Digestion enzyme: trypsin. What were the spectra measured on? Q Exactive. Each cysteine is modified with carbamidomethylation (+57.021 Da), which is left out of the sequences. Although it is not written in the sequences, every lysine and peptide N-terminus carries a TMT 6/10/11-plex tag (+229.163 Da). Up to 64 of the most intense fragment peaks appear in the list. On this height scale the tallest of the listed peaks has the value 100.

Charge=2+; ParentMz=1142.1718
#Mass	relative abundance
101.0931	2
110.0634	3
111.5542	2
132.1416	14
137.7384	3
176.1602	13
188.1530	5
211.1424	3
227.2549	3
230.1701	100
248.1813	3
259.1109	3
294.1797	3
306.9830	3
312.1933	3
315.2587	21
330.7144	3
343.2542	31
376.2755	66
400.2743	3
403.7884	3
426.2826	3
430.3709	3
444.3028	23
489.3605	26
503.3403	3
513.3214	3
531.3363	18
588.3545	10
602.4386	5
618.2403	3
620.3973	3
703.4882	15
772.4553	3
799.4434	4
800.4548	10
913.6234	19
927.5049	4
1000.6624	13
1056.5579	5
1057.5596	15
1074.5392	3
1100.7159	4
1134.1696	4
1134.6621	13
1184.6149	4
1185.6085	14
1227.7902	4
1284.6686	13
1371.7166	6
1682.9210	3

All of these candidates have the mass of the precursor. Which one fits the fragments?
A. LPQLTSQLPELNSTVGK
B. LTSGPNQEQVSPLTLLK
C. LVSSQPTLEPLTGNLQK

Choice B (LTSGPNQEQVSPLTLLK). b and y ion matches: 2 for A, 15 for B and 2 for C.

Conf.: 99%
Matched peaks: 211.1424 PL internal, 230.1701 cleaved tag, 294.1797 PLT-H2O internal, 312.1933 PLT internal, 315.2587 a1, 343.2542 b1, 376.2755 y1, 444.3028 b2, 489.3605 y2, 503.3403 a3, 513.3214 b3-H2O, 531.3363 b3, 588.3545 b4, 602.4386 y3, 703.4882 y4, 799.4434 b6, 913.6234 y6, 927.5049 b7, 1000.6624 y7, 1056.5579 b8, 1184.6149 b9, 1227.7902 y9